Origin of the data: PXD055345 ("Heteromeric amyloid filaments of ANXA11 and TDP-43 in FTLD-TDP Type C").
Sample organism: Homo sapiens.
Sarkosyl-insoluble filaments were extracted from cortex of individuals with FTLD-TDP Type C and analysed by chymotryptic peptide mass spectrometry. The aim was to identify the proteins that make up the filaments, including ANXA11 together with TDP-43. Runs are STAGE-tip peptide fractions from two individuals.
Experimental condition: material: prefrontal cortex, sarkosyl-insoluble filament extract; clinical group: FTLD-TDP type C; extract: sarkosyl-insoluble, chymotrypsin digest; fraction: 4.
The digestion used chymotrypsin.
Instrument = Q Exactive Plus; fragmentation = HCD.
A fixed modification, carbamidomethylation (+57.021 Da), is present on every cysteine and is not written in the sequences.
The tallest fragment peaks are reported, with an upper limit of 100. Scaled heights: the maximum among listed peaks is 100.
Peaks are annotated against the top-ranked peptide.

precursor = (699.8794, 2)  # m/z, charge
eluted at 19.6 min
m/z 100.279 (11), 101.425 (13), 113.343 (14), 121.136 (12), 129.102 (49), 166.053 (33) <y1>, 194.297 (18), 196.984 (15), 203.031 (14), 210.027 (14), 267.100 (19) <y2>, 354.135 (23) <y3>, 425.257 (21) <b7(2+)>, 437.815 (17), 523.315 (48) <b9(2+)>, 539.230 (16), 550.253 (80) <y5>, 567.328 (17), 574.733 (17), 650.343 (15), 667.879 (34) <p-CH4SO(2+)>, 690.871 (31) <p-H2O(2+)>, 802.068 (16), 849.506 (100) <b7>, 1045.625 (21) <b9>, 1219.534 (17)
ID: KNLSRIHPVSTM[+15.9949]
P(correct): 90%
Chemical formula: C59H103N19O18S | Precursor mass error: -0.5 ppm | Intensity explained: 60% | Bond coverage: 4 of 11 | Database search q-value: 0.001 | From protein: L-lactate dehydrogenase B chain (LDHB, P07195) | Taxon: Homo sapiens | Measured neutral mass: 1397.744 Da | Peptide ends: one end was not made by the enzyme | Residues whose order the peaks leave open: K1-H7, P8-V9